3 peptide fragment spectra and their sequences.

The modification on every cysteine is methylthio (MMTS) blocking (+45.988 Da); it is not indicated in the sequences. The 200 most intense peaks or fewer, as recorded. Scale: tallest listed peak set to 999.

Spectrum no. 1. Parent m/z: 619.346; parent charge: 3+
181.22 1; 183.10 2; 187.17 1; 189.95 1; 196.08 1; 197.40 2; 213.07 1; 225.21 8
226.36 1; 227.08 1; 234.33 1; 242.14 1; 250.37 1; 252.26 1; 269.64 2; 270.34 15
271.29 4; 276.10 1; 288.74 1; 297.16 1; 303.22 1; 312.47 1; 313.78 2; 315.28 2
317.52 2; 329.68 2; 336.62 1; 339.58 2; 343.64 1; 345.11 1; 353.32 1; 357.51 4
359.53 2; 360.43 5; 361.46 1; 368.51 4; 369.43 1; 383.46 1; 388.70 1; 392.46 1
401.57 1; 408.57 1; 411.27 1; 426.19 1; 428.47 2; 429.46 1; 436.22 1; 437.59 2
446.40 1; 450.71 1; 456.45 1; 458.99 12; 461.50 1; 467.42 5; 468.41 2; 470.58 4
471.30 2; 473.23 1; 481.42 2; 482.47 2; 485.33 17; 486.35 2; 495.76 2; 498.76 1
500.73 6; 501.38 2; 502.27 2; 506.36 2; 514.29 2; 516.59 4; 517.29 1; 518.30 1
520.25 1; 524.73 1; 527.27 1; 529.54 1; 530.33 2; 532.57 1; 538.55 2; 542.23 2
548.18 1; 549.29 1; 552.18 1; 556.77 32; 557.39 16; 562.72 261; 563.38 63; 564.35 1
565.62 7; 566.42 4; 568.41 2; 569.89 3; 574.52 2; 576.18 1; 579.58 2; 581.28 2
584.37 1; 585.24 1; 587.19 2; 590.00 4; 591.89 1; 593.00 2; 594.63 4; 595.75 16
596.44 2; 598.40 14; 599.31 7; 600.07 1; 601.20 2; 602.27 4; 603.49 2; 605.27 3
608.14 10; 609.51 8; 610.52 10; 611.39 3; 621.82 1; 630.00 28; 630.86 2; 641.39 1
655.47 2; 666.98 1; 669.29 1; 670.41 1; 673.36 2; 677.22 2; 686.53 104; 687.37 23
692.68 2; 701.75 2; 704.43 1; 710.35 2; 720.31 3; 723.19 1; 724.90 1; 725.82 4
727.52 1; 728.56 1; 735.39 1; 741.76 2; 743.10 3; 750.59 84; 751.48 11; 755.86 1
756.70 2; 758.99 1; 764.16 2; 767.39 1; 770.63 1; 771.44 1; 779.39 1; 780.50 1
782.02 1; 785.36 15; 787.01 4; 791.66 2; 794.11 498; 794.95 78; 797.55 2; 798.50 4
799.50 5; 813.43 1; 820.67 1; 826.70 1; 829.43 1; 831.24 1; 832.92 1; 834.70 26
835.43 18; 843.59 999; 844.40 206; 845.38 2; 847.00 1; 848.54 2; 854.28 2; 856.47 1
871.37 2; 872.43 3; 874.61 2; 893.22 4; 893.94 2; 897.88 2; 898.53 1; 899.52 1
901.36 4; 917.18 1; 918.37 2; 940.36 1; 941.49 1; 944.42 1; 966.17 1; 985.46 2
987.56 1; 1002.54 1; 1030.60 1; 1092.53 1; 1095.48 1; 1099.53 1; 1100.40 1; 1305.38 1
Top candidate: AVVSQIQVDTQGQNLKK
Confidence in the match: 99%
Mods: none | Elemental formula: C79H138N24O27 | Intensity explained: 70% | Cleavages seen: 5 of 16 | Residues the ladder does not order: A1-V2, Q7-K17
Assigned peaks: y11++ = 630.00; y12++ = 686.53; y13++ = 750.59; y14++ = 794.11; y15++ = 843.59; y15+++ = 562.72; y15-H2O++ = 834.70

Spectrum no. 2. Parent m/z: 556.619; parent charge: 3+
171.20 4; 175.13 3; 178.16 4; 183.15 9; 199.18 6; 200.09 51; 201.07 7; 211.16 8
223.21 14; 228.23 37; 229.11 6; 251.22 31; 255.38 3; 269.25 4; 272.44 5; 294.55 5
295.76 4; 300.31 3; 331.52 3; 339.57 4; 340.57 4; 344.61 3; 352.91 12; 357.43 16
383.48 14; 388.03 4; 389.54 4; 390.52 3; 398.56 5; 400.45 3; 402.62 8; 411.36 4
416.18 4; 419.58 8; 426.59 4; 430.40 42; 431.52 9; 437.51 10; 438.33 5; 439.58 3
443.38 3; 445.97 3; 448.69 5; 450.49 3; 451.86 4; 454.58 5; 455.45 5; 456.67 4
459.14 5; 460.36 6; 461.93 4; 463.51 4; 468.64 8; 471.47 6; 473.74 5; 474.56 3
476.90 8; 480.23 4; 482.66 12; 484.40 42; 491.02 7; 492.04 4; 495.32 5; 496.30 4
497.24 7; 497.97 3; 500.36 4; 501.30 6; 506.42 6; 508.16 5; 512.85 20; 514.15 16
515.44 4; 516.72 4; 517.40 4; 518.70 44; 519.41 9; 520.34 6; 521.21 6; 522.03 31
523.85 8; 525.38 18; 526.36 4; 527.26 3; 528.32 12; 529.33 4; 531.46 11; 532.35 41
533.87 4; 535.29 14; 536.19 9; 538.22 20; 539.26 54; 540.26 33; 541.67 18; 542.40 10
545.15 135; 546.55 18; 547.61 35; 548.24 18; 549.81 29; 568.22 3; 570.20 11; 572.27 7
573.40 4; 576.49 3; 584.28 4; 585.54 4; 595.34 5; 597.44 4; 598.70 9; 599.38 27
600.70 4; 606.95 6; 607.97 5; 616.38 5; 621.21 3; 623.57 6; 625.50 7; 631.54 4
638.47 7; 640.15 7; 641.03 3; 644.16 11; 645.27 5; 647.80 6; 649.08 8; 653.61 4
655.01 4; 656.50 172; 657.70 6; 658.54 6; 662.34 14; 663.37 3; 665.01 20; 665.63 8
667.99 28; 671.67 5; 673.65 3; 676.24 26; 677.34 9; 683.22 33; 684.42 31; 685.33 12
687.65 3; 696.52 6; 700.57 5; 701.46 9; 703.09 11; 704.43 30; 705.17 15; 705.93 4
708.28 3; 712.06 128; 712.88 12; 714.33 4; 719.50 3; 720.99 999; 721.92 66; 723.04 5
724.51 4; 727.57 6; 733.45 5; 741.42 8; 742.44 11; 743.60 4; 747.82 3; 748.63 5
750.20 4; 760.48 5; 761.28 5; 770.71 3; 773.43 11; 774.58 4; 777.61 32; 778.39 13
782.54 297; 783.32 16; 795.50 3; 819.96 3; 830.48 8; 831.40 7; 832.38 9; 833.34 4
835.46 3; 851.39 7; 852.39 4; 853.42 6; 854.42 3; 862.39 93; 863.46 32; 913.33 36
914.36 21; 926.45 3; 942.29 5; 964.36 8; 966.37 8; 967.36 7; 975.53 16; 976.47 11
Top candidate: NLENVMHEEAVAALK
Confidence in the match: 99%
Mods: none | Elemental formula: C71H118N20O24S | Intensity explained: 40% | Cleavages seen: 6 of 14 | Taxon: Bemisia tabaci | Residues the ladder does not order: M6-A10, V11-K15
Assigned peaks: y5++ = 251.22; y10++ = 549.81; y11++ = 599.38; y12++ = 656.50; y13++ = 720.99; y14++ = 777.61; b2 = 228.23; y13-H2O++ = 712.06; a2 = 200.09

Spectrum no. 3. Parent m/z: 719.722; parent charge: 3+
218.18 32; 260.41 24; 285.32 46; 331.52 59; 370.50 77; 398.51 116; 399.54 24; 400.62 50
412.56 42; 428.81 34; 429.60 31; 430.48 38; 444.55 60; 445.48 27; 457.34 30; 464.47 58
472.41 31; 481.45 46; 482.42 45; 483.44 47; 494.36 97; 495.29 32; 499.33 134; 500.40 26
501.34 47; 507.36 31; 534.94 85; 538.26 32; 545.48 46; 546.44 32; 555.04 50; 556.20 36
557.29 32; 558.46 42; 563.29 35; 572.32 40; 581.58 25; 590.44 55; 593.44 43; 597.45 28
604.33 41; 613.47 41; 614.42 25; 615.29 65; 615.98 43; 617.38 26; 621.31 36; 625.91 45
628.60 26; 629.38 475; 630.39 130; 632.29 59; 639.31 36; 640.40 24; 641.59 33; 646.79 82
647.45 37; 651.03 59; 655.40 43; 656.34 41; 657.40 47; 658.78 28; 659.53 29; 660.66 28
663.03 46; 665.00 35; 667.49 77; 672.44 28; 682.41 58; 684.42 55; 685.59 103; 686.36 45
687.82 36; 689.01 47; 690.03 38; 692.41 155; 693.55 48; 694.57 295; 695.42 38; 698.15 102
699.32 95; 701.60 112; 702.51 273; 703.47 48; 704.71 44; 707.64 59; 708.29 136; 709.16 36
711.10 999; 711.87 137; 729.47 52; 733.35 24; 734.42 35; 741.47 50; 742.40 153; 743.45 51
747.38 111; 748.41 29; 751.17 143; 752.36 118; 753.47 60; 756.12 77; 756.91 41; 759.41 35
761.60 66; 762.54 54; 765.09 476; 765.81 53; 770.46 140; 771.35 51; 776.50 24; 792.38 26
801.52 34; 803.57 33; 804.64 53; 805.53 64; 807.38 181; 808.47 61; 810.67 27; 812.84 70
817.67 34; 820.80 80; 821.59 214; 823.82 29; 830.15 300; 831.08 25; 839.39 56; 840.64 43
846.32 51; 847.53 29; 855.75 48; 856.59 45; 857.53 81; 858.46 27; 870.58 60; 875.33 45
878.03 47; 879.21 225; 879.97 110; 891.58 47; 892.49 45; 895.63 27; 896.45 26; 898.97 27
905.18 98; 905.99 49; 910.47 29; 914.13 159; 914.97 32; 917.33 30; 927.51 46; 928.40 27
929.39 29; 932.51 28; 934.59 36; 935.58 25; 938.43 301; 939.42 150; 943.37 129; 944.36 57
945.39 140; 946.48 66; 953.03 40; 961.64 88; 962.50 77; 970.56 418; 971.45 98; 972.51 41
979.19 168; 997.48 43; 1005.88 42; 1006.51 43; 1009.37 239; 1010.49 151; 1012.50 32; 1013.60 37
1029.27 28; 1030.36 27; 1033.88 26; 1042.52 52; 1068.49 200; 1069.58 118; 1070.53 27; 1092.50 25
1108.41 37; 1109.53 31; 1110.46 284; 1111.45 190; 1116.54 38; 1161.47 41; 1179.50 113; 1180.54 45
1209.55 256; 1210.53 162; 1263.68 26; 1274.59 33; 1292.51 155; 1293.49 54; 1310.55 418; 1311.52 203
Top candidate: SIAQVGTISANGDSNIGQLIAK
Confidence in the match: 99%
Mods: none | Elemental formula: C91H157N27O33 | Intensity explained: 23% | Cleavages seen: 9 of 21 | Taxon: Bemisia tabaci | Residues the ladder does not order: S1-I2, A3-V5, G6-T7, S9-N11, G12-N15, G17-L19, A21-K22
Assigned peaks: y2 = 218.18; y6 = 629.38; y7 = 742.40; y14++ = 694.57; y15++ = 751.17; y17++ = 830.15; y20++ = 979.19; b5 = 499.33; b7 = 657.40; b8 = 770.46; b11 = 1042.52; b15++ = 708.29; b16++ = 765.09; b19++ = 914.13; b20++ = 970.56; b19-H2O++ = 905.18; b20-H2O++ = 961.64; b9 or b18++ = 857.53; y9 or y19++ = 943.37; b5 isotope = 500.40; y6 isotope = 630.39; y7 isotope = 743.45; b8 isotope = 771.35

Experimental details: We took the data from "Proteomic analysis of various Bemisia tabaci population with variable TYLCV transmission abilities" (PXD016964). Taxon: Bemisia tabaci. Whole-body proteomes of nine laboratory-reared whitefly populations from two cryptic species (MEAM1 and MED) differing in their ability to transmit Tomato yellow leaf curl virus were compared. The aim was to find insect and bacterial symbiont proteins associated with efficient virus transmission, with three biological and three technical replicates per population. Sample conditions: material: whole adult insects; medium: cotton seedlings. Enzyme: trypsin. Spectra were acquired on LTQ Orbitrap Velos. The fragment scans are low resolution (about ±0.5 m/z).